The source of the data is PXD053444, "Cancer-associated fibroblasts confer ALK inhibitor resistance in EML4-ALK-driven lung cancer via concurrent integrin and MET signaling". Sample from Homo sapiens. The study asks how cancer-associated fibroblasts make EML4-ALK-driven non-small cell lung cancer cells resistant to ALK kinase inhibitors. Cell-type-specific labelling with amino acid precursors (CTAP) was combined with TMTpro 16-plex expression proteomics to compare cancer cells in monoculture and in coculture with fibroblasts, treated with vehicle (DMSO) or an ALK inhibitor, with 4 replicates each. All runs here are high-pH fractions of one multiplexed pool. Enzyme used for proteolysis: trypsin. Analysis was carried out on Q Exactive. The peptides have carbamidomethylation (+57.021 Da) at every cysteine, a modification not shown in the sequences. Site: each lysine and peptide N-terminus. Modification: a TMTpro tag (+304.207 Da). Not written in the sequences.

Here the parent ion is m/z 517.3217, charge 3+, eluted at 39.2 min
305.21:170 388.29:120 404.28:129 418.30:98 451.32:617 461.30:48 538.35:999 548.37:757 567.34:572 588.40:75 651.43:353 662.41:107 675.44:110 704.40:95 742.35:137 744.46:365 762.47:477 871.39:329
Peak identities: 538.35 y2+ | 451.32 y1+ | 762.47 b5+ | 744.46 b5-H2O+ | 651.43 y3+ | 305.21 tag ion | 675.44 b4+ | 418.30 b1+ | 588.40 b3+
Best candidate: LVASSHISK
Confidence: firm
Runners-up: none in contention
Chemical formula: C57[13C]14H122N14[15N]4O19; Monoisotopic mass: 1548.9485 Da; Matched intensity: 59%; Bond coverage: 7 of 8; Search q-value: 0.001; Protein match: Myosin light chain kinase, smooth muscle (MYLK, Q15746); Residues: 6-14; Taxon: Homo sapiens